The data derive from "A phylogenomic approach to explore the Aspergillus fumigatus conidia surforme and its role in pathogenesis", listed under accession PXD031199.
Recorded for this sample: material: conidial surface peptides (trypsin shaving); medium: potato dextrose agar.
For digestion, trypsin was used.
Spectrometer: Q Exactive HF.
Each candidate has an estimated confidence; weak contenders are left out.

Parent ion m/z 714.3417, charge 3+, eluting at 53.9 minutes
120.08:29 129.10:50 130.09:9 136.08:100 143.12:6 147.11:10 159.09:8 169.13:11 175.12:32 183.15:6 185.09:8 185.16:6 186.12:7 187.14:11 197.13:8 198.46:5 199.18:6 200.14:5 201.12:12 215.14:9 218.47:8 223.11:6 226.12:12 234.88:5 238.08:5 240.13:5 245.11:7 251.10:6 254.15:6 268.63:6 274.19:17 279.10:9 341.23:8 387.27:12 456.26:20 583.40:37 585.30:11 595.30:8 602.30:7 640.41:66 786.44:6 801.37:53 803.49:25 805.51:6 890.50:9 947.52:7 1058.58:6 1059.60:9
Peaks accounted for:
- 175.12: y1
- 274.19: y2
- 387.27: y3
- 583.40: y5
- 640.41: y6
- 803.49: y7
- 890.50: y8
- 947.52: y9
- 341.23: b3
- 456.26: b4
- 585.30: b5
- 801.37: b7
- 169.13: internal-PV-CO
- 197.13: internal-PV
- 223.11: internal-SY-CO
- 251.10: internal-SY
- 254.15: internal-GPV
- 279.10: internal-DY
- 136.08: immonium Y
Ranked matches:
  RLADETDYDDGSYGPVLVR (prob. 0.99)
PTMs: none
Molecular formula: C92H141N25O34
Calculated monoisotopic mass: 2140.0073 Da
Backbone bonds with an ion: 12 of 18
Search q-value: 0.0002
Measured neutral mass: 2140.003 Da
Stretches of unproven order: R1-A3, T6-D7, Y8-D10, P15-V16